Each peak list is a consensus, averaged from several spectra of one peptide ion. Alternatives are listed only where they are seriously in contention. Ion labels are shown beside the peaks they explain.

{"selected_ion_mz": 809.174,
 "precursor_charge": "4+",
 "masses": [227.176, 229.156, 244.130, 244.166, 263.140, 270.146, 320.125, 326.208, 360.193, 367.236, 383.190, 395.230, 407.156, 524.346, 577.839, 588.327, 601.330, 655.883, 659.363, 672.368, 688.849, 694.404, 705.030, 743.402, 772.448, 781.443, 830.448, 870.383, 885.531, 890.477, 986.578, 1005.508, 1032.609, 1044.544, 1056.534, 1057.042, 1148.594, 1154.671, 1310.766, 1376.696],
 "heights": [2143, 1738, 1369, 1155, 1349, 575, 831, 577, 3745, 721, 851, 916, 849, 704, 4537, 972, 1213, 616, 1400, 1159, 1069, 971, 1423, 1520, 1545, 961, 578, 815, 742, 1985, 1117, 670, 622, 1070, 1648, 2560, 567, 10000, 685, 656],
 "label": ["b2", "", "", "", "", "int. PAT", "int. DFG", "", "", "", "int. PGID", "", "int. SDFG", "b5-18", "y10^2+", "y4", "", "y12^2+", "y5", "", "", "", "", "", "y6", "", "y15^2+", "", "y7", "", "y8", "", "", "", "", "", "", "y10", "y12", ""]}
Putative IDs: {"LLLTTPGIDAETGEYSDFGVPATILAHYLR": 0.90}
Theoretical neutral mass: 3232.6656 Da | Matched intensity: 48% | Bonds covered: 9 of 29 | Protein's organism: Escherichia coli | Residues the ladder does not order: L3-Y15, S16-F18, G19-V20, P21-A22, H27-R30

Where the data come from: Derived from Escherichia coli. Fragmentation: HCD.